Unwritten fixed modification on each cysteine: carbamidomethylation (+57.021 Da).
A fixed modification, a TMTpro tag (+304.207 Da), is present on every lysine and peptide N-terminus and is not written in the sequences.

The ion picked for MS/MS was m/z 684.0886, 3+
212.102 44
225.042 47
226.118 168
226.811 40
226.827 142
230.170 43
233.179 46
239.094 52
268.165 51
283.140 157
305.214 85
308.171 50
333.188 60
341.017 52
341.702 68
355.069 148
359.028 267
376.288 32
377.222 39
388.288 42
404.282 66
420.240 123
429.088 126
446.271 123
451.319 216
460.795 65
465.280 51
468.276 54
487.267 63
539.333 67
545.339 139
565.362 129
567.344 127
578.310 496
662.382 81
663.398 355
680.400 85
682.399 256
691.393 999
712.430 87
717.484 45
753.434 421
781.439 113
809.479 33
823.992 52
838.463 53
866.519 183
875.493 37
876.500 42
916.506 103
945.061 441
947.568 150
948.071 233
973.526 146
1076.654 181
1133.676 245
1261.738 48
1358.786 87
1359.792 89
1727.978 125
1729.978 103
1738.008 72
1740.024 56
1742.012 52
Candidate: VTLVQGIDREIAK (90%)
Calculated mass: 2049.2443 Da
Precursor error: -0.2 ppm
Cleavages seen: 4 of 12
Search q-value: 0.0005
Protein match: Nucleotide-binding protein Bd0338 (Bd0338, Q6MQW5)
Fragment ions: 451.319 [y1], 305.214 [cleaved tag], 404.282 [b1], 460.795 [y5++], 823.992 [y12++], 717.484 [b4], 376.288 [a1]
Looks chimeric with: DTGLPQGPLIAHVIASR [z=3] - 333.188 [y3], 446.271 [y4], 545.339 [y5], 578.310 [b3], 682.399 [y6], 691.393 [b4], 753.434 [y7], 866.519 [y8], 916.506 [b6], 973.526 [b7], 1076.654 [y10], 1133.676 [y11], 1261.738 [y12], 1358.786 [y13]

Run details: The biological material was derived from Bdellovibrio bacteriovorus HD100. Experimental condition: strain: HD100 and K-12 MG1655; material: cell pellet; genotype: wild type; medium: Ca/HEPES buffer. Digest: trypsin. The spectra were recorded on Orbitrap Fusion Lumos.